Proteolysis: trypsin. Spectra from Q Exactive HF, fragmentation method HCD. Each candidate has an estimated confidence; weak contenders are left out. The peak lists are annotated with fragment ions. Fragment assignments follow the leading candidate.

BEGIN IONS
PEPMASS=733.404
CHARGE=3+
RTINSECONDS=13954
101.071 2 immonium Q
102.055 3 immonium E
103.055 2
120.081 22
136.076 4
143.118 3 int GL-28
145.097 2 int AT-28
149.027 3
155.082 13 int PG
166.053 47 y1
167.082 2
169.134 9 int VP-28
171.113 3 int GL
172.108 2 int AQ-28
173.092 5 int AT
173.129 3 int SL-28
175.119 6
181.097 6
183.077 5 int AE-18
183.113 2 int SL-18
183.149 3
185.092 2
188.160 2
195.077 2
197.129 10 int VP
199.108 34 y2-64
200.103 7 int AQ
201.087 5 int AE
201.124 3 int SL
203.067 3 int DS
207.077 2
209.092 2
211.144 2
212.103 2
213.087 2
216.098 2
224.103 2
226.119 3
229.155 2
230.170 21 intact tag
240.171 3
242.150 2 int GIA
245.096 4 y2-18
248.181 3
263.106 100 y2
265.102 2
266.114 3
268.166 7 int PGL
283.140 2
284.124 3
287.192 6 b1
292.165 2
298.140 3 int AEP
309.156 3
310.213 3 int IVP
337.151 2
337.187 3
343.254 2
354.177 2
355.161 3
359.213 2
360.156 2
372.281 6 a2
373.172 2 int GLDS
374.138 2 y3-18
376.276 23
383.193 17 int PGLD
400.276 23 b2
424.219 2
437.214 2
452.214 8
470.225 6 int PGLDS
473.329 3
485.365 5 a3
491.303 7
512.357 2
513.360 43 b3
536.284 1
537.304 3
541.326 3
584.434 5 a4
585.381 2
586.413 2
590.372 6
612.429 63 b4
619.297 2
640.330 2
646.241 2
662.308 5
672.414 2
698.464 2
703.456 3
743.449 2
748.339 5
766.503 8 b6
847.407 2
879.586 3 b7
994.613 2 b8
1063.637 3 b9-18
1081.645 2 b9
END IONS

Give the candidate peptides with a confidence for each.
[TMT6plex]-GLIVPGLDSLGIAQATAEPM[Oxidation]
ID confidence: 0.98

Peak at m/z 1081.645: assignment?
The peak at m/z 1081.645 belongs to b9, i.e. the first 9 residues (GLIVPGLDS), charge 1+.

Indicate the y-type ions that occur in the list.
y1 and y2.

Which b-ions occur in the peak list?
b1, b2, b3, b4, b6, b7, b8 and b9.

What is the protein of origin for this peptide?
Light harvesting protein (Lhcf20_1, R1DTF1), residues 234 to 253; it is shared, with other genes numbering 2.